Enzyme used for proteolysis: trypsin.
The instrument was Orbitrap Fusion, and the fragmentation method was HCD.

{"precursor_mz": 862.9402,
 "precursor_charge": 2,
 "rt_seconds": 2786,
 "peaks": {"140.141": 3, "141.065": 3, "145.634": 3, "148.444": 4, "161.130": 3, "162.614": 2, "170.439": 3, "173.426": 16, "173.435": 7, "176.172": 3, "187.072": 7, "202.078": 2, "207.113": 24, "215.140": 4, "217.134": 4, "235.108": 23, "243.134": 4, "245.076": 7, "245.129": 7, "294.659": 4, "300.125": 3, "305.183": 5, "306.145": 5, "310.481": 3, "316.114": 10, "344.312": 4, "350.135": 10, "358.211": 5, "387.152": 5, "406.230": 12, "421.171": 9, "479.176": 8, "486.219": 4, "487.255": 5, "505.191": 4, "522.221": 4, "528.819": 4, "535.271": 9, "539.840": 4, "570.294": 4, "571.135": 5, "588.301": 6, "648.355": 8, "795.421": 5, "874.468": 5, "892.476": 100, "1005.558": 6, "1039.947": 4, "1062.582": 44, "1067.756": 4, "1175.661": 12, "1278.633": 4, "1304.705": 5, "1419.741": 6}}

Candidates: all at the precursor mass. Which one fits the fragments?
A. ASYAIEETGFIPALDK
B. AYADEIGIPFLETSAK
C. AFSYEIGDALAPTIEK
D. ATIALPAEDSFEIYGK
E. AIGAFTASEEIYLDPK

Pick B, AYADEIGIPFLETSAK.

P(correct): 0.99
Fragment assignments:
m/z 187.072: internal AD
m/z 207.113: a2
m/z 215.140: internal EI-CO
m/z 217.134: internal PF-CO
m/z 235.108: b2
m/z 243.134: internal EI
m/z 245.076: internal DE
m/z 245.129: internal PF
m/z 305.183: y3
m/z 306.145: b3
m/z 316.114: internal ADE
m/z 350.135: internal YAD
m/z 358.211: internal IPF
m/z 406.230: y4
m/z 421.171: b4
m/z 479.176: internal YADE
m/z 487.255: internal PFLE
m/z 535.271: y5
m/z 588.301: internal PFLET
m/z 648.355: y6
m/z 795.421: y7
m/z 874.468: y8-H2O
m/z 892.476: y8
m/z 1005.558: y9
m/z 1062.582: y10
m/z 1175.661: y11
m/z 1304.705: y12
m/z 1419.741: y13